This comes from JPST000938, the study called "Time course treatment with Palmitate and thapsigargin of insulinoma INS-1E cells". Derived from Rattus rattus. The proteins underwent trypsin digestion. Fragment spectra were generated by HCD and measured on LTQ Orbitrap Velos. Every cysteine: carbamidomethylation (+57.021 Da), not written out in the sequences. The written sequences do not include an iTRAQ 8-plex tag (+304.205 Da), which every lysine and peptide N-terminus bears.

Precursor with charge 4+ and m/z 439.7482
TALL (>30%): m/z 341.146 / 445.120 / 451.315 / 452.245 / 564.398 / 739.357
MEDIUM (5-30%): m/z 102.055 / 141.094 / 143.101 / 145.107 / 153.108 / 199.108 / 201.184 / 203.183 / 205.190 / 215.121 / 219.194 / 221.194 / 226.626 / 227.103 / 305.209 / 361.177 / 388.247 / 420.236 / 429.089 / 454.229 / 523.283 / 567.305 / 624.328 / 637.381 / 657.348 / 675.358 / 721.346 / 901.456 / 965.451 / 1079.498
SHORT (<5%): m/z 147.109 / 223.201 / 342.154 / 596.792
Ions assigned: 451.32 (y1), 564.40 (y2), 452.25 (b1), 523.28 (b2), 624.33 (b3), 739.36 (b4), 965.45 (b6), 1079.50 (b7), 675.36 (b4-CH4SO), 721.35 (b4-H2O), 901.46 (b6-CH4SO), 341.15 (PEN internal), 454.23 (PENI internal), 567.31 (PENII internal), 102.06 (immonium E), 305.21 (intact tag), 342.15 (PEN internal+i)
Best match: M[+15.9949]ATDPENIIK
Chance of being right: 99%
Modifications: oxidation on M1; Calculated monoisotopic mass: 1754.9698 Da; Matched intensity: 56%; Neutral mass: 1754.964 Da; Residues whose order the peaks leave open: P5-E6